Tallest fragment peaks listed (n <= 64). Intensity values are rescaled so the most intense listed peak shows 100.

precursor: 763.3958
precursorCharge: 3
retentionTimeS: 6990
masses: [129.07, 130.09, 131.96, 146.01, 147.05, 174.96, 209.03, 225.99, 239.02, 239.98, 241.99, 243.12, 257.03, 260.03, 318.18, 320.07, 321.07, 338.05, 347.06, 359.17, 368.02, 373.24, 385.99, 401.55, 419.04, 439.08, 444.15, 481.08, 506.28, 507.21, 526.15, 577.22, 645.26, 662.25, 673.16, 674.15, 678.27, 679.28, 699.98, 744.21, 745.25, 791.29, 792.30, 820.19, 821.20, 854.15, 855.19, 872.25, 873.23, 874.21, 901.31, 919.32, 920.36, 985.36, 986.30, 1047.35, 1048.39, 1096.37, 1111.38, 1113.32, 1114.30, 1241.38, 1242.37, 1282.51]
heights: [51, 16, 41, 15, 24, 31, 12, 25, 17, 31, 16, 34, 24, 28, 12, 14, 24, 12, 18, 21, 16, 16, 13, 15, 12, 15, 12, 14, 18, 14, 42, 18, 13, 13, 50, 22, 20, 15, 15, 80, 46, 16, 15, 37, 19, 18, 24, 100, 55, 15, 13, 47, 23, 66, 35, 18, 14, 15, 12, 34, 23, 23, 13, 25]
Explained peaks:
y1 174.96
y2 338.05
y3 439.08
y4 526.15
y5 673.16
y6 744.21
y7 872.25
y8 985.36
y9 1113.32
y10 1241.38
b3 347.06
b6 662.25
b8 820.19
b9 919.32
b10 1047.35
y2-H2O 320.07
y9-NH3 1096.37
b4-H2O 444.15
b6-NH3 645.26
b9-H2O 901.31
y5 isotope 674.15
y6 isotope 745.25
b8 isotope 821.20
y7 isotope 873.23
b9 isotope 920.36
y8 isotope 986.30
b10 isotope 1048.39
y9 isotope 1114.30
y10 isotope 1242.37
Likeliest peptide: KFAN(+0.98)SLTGVQQQLQAFSTYR
Match confidence: probable
Other contenders: nothing close
Modifications: deamidation on N4
Molecular formula: C102H158N28O32
Calculated monoisotopic mass: 2287.1597 Da
Mass error: +2.6 ppm
Species: Homo sapiens
Order not fixed by the main ion series: K1-A3, N4-L6, T7-G8

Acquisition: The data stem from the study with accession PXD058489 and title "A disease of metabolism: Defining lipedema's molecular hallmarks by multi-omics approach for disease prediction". This sample is of Homo sapiens origin. Sample conditions: run type: fraction series; material: subcutaneous adipose tissue; fraction: gel slice 1. For digestion, trypsin was used. Tandem mass spectra were obtained on Orbitrap Fusion Lumos. Fragment tolerance: 0.5 m/z.